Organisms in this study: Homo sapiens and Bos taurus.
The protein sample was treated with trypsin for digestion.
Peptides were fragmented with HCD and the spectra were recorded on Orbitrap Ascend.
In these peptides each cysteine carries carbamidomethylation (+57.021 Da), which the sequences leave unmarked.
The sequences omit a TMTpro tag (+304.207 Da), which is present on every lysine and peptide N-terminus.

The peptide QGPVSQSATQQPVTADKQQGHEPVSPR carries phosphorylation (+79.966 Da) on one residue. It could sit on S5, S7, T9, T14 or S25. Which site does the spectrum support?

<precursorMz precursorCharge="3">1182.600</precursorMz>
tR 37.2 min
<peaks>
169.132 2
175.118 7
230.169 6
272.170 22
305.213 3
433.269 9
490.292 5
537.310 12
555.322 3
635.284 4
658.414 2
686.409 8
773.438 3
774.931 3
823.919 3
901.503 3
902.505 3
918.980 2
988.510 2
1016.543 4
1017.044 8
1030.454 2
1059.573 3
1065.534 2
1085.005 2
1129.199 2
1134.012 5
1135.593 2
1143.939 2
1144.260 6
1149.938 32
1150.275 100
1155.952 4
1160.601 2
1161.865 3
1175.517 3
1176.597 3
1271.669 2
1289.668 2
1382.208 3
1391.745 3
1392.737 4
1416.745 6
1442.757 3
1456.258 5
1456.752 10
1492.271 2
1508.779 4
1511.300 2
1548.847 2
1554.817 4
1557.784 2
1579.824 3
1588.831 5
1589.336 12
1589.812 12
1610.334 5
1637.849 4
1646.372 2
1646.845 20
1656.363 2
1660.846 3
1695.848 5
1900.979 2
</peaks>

The modified residue is S25: QGPVSQSATQQPVTADKQQGHEPVS[Phospho]PR. S25 fits y5 at 635.284, b22++ at 1456.258 and y11 at 1646.845; the alternative, T14, fails to. Fits S25, not T9: b11 at 1416.745, b22++ at 1456.258 and y11 at 1646.845. Ion evidence (b11 at 1416.745, b22++ at 1456.258 and y11 at 1646.845) fits S25, not S7.

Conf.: 99%
Identified fragments: {"y1": 175.118, "y2": 272.170, "cleaved tag": 305.213, "b1": 433.269, "b2": 490.292, "y5-H3PO4": 537.310, "y5": 635.284, "a4": 658.414, "b4": 686.409, "b5": 773.438, "y11-H3PO4++": 774.931, "y11++": 823.919, "b6": 901.503, "b6 isotope": 902.505, "y9-H3PO4": 988.510, "y16-H3PO4++": 1016.543, "y16-H3PO4++ isotope": 1017.044, "b8": 1059.573, "y16++": 1065.534, "prec-H3PO4+++": 1149.938, "prec-H3PO4+++ isotope": 1150.275, "b9": 1160.601, "prec-H2O+++": 1176.597, "b10-NH3": 1271.669, "b21++": 1391.745, "b11": 1416.745, "b22++": 1456.258, "b22++ isotope": 1456.752, "y11-H3PO4": 1548.847, "b25-H3PO4++": 1588.831, "b25-H3PO4++ isotope": 1589.336, "b25++": 1637.849, "y11": 1646.845}